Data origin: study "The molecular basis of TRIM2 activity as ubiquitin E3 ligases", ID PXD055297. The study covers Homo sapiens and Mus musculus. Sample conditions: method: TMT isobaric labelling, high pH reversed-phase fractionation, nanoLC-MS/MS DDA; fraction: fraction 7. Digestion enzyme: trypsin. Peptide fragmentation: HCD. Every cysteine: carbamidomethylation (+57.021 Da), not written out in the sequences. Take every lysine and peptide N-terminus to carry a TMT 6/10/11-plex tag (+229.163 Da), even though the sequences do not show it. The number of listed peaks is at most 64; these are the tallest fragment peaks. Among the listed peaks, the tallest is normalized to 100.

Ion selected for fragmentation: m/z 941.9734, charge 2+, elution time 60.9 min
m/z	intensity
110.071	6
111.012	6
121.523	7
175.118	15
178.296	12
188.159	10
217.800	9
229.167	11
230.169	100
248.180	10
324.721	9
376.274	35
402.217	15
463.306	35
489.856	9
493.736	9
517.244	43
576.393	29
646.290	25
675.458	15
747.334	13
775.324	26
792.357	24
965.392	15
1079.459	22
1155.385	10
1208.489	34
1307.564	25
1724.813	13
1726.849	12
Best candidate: GDDEEW[+3.9949]NEVLSK (90%)
Chemical formula: C75[13C]8H129N17[15N]2O30
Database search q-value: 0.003
Protein match: RNA cytidine acetyltransferase (Nat10, Q8K224)
Observed mass: 1881.932 Da
Order not shown by the fragments: G1-D2
Peak labels:
376.27,y1
463.31,y2
576.39,y3
675.46,y4
402.22,b2
517.24,b3
646.29,b4
775.32,b5
965.39,b6
1079.46,b7
1208.49,b8
1307.56,b9
747.33,a5
230.17,tag ion